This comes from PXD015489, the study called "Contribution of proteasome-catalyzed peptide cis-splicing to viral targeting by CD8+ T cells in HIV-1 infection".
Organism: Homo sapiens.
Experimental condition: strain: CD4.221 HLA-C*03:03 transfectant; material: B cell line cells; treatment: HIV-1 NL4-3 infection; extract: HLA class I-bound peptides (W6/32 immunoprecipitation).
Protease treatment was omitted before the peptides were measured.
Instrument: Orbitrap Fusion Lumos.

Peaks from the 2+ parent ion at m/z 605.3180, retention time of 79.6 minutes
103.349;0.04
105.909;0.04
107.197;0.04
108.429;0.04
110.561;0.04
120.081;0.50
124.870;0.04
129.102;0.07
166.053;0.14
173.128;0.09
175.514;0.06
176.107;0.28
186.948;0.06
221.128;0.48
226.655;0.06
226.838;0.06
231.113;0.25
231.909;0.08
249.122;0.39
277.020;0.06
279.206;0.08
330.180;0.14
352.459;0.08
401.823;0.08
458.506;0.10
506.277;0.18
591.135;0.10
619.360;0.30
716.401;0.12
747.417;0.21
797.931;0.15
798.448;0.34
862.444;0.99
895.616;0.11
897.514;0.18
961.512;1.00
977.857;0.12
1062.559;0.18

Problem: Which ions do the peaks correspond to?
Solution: 120.081 = imm F; 166.053 = y1; 221.128 = a2; 231.113 = b2-H2O; 249.122 = b2; 330.180 = b3-H2O; 506.277 = y4; 619.360 = y5; 747.417 = y6; 798.448 = y7-CH4SO; 862.444 = y7; 897.514 = y8-CH4SO; 961.512 = y8; 1062.559 = y9

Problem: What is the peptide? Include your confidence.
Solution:
* FTVDQIRAIM[+15.9949] - 99%